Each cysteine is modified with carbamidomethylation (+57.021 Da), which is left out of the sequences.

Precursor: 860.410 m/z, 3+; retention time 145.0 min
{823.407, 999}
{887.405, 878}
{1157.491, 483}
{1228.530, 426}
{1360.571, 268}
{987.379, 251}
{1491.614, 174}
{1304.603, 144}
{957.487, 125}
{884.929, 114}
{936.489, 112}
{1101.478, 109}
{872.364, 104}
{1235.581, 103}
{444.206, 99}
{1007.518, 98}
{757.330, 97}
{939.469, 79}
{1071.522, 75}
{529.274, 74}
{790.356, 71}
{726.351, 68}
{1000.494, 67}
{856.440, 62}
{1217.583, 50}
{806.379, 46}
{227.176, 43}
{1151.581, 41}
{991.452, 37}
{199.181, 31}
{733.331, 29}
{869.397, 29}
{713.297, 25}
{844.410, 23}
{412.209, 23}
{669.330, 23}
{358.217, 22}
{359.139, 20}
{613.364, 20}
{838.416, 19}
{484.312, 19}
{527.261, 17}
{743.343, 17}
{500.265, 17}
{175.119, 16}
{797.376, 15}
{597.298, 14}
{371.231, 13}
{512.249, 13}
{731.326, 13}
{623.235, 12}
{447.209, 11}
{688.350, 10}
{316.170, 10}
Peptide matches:
1. LISAVENETYDCIAIPGGM[Oxidation]PGAER, 99%
Modified residues: oxidation on M19; Share of listed intensity explained: 55%; Protein match: DJ-1 family protein (BN1205_031580, B9PZH8); Measured neutral mass: 2578.208 Da
Peak assignments:
{823.407, 999} y9-CH4SO
{887.405, 878} y9
{1157.491, 483} ?
{1228.530, 426} ?
{1360.571, 268} ?
{987.379, 251} ?
{1491.614, 174} ?
{1304.603, 144} ?
{957.487, 125} b9
{884.929, 114} ?
{936.489, 112} y10-CH4SO
{1101.478, 109} ?
{872.364, 104} ?
{1235.581, 103} b11
{444.206, 99} y9^2+
{1007.518, 98} ?
{757.330, 97} ?
{939.469, 79} b9-H2O
{1071.522, 75} y11
{529.274, 74} y5
{790.356, 71} y8
{726.351, 68} y8-CH4SO
{1000.494, 67} y10
{856.440, 62} b8
{1217.583, 50} b11-H2O
{806.379, 46} ?
{227.176, 43} b2
{1151.581, 41} ?
{991.452, 37} ?
{199.181, 31} a2
{733.331, 29} y7
{869.397, 29} y9-H2O
{713.297, 25} ?
{844.410, 23} ?
{412.209, 23} y9-CH4SO^2+
{669.330, 23} y7-CH4SO
{358.217, 22} ?
{359.139, 20} int(PGGM[Oxidation])
{613.364, 20} b6
{838.416, 19} ?
{484.312, 19} b5
{527.261, 17} y11-H2O^2+
{743.343, 17} ?
{500.265, 17} ?
{175.119, 16} y1
{797.376, 15} ?
{597.298, 14} ?
{371.231, 13} int(ISAV)
{512.249, 13} y5-NH3
{731.326, 13} ?
{623.235, 12} ?
{447.209, 11} ?
{688.350, 10} ?
{316.170, 10} ?
Probably mixed in: LLMMAGIDDCYTSAR, 2+, precursor 858.89. Ions: 358.217 is b3, 597.298 is y5, 757.330 is y6, 872.364 is y7, 987.379 is y8, 1157.491 is y10, 1228.530 is y11

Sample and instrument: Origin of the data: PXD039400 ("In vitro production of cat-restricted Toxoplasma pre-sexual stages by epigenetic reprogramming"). The study's record names Homo sapiens and Toxoplasma gondii RH. Sample details: strain: RH AP2XII-1 mAID / AP2XI-2 mAID; material: infected human foreskin fibroblast cells; genotype: AP2XII-1 and AP2XI-2 conditional double knockdown (auxin-inducible degron); treatment: indole-3-acetic acid (AP2 depletion); time: 48 h; medium: DMEM with 10% fetal bovine serum. Digestion of the proteins employed trypsin. These spectra were measured on Q Exactive HF.